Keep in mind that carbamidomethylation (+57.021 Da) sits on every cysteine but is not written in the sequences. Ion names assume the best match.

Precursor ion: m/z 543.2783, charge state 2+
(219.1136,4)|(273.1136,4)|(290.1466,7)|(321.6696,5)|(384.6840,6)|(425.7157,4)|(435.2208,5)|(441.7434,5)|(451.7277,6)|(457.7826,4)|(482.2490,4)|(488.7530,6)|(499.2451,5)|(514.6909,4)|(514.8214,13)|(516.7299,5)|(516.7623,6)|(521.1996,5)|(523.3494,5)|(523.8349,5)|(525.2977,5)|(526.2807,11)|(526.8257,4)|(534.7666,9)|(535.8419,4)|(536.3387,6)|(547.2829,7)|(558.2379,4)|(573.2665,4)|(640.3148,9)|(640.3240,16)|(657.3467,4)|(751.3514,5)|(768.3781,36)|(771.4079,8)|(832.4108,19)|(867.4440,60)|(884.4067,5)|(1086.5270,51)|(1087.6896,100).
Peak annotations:
mz,ion
525.2977,y(4)
640.3148,y(5)
768.3781,y(6)
384.6840,y(6) 2+
867.4440,y(7)
219.1136,b(2)
751.3514,y(6)-NH3
425.7157,y(7)-NH3 2+
499.2451,y(8)-NH3 2+
534.7666,precursor-NH3 2+
Best hit: AFVQDNHVR (confidence 98%)
PTMs: none
Elemental formula: C47H72N16O14
Mass error: +0.6 ppm
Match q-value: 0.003
From protein: dTDP-4-dehydrorhamnose 3,5-epimerase (CCNA_03748, A0A0H3CD10)
Residues: 43-51
Neutral mass: 1084.542 Da

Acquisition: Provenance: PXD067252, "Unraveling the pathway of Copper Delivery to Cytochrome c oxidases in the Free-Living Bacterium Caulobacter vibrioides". The specimen is from Caulobacter vibrioides NA1000. Recorded for this sample: strain: NA1000; material: whole cells. enzyme=trypsin. Data acquired on timsTOF Pro.